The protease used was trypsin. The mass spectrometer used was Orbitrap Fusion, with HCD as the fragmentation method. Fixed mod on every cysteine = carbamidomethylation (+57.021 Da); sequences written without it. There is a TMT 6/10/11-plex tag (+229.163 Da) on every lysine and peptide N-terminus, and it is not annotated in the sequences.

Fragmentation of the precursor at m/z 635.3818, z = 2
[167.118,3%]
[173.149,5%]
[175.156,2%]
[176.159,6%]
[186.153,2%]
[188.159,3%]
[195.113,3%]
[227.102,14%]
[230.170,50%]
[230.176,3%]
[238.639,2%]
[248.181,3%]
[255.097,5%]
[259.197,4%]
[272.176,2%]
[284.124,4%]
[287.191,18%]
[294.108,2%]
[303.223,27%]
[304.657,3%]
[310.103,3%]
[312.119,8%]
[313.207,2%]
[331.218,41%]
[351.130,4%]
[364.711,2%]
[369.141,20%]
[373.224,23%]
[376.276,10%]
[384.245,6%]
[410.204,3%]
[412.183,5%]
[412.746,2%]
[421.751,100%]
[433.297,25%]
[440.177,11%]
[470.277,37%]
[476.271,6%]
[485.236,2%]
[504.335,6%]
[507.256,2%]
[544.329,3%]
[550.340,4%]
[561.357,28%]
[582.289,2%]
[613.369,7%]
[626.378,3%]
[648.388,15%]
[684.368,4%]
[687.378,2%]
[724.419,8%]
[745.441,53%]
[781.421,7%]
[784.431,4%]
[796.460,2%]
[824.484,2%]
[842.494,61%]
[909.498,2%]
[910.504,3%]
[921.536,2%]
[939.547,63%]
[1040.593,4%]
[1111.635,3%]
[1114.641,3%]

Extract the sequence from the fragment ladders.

The precursor, m/z 635.3818 with charge state 2+, has neutral mass 1268.749 Da.

y series, C-terminal end first, starting from the mass of water plus a proton (19.018):
y1 376.276: +357.258 = K(+229.16)
y2 433.297: +57.021 = G
y3 561.357: +128.060 = Q
y4 648.388: +87.031 = S
y5 745.441: +97.053 = P
y6 842.494: +97.053 = P
y7 939.547: +97.053 = P
Between the last y ion and the whole peptide (MH+): 330.21 = T with the terminal +229.16

Peptide: TPPPSQGK | calculated mass: 1268.749 Da.

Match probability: 99%
Peak labels:
- 167.118: PP-CO internal
- 195.113: PP internal
- 230.170: whole tag
- 303.223: a1+
- 331.218: b1+
- 364.711: y5-NH3++
- 373.224: y5++
- 376.276: y1+
- 410.204: PPSQ internal
- 412.746: y6-H2O++
- 421.751: y6++
- 433.297: y2+
- 470.277: y7++
- 507.256: PPPSQ internal
- 544.329: y3-NH3+
- 561.357: y3+
- 626.378: parent-H2O++
- 648.388: y4+
- 745.441: y5+
- 824.484: y6-H2O+
- 842.494: y6+
- 921.536: y7-H2O+
- 939.547: y7+